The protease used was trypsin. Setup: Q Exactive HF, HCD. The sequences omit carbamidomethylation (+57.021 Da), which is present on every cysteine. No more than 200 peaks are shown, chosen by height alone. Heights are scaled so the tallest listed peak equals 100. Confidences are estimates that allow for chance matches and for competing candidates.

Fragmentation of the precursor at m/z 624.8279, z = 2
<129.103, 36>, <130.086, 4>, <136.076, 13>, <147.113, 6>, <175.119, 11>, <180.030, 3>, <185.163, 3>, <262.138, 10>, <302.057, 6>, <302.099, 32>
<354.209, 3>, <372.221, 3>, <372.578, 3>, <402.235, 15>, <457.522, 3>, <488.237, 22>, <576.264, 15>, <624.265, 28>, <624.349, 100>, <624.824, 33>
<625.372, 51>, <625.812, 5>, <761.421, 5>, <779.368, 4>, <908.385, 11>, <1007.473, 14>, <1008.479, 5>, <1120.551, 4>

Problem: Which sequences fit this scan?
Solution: KLVESGFPEDK
Estimated confidence: 0.99

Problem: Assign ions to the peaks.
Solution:
- 147.113: y_1
- 262.138: y_2
- 488.237: y_4
- 779.368: y_7
- 908.385: y_8
- 1007.473: y_9
- 1120.551: y_10
- 761.421: b_7
- 129.103: y_1-H2O
- 130.086: y_1-NH3
- 624.824: p^2
- 1008.479: y_9 isotope

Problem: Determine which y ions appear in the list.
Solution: y1, y2, y4, y7, y8, y9 and y10.

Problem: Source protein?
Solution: 5-methyltetrahydropteroyltriglutamate--homocysteine methyltransferase (metE, A0A3S6QP31, Liquorilactobacillus hordei), residues 273 to 283.

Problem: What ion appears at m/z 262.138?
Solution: m/z 262.138 is labelled y_2, which refers to the last 2 residues (DK), charge 1+.

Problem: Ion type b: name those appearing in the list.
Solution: b7.